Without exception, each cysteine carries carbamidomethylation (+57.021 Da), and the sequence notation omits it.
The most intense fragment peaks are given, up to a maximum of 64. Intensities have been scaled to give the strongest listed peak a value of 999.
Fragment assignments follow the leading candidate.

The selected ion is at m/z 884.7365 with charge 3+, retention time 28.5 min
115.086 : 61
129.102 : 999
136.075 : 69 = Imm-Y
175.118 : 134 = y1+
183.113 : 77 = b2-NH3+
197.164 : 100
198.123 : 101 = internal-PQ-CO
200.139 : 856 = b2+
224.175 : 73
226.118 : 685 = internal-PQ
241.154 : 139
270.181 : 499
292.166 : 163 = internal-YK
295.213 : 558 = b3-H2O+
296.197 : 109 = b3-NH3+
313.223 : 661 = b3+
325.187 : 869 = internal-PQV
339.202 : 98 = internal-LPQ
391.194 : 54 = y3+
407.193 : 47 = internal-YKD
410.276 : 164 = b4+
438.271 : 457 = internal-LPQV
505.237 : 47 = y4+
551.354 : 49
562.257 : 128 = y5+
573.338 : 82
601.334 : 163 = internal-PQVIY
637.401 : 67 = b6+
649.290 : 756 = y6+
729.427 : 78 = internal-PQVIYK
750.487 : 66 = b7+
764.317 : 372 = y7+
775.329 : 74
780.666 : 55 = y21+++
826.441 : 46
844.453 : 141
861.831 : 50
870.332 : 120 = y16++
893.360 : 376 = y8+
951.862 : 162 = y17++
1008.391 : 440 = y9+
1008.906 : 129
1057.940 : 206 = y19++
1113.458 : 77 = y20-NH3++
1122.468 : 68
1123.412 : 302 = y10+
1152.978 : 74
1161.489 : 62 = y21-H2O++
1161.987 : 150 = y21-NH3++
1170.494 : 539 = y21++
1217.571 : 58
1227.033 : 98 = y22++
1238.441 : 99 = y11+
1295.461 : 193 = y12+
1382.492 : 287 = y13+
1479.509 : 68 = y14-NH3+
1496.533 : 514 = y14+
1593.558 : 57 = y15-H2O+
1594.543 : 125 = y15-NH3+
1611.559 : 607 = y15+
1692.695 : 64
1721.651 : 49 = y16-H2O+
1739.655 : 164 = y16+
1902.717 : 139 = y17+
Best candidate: AKLPQVIYKDNSGDDDEDSGNSER (confidence 0.99)
Modifications: none | Calculated mass: 2651.1947 Da | Intensity explained: 81% | Bond coverage: 21 of 23 | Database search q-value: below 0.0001

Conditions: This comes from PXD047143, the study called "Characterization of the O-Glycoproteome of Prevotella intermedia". The sample was obtained from Prevotella intermedia ATCC 25611 = DSM 20706. Digestion protease: trypsin. Instrument | Orbitrap Fusion Lumos.